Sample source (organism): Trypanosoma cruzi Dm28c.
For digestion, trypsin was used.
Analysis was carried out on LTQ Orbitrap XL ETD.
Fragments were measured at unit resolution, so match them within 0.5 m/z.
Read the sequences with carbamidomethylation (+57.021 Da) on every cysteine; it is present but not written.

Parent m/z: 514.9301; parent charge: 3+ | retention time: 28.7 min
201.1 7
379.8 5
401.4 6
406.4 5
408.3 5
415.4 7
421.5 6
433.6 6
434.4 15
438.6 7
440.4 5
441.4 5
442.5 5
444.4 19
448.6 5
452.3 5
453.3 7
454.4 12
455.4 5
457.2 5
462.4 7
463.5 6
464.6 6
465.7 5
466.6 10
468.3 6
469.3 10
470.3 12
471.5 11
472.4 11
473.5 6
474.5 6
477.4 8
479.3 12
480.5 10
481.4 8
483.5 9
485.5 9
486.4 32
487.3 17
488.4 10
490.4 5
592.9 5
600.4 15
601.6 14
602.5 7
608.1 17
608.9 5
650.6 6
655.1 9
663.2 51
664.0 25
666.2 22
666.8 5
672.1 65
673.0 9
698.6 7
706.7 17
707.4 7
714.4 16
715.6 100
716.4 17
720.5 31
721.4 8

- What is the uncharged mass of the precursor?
  In daltons, 1541.768, from (m/z − 1.00728) × 3.

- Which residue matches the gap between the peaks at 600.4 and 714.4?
  The difference is 114.0, which corresponds to asparagine (N), residue mass 114.0.

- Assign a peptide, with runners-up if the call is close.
  LSQKEGDANNPLEK
Assignment confidence: very high, 99%

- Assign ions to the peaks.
  * 715.6 = y13^2
* 672.1 = y12^2
* 486.4 = y4
* 608.1 = y11^2
* 714.4 = y6
* 600.4 = y5
* 479.3 = y9^2
* 472.4 = b9^2
* 469.3 = y4-NH3
* 477.4 = y13^3
* 415.4 = b8^2
* 201.1 = b2
* 468.3 = y4-H2O

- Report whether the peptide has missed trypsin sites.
  1 found, after K4.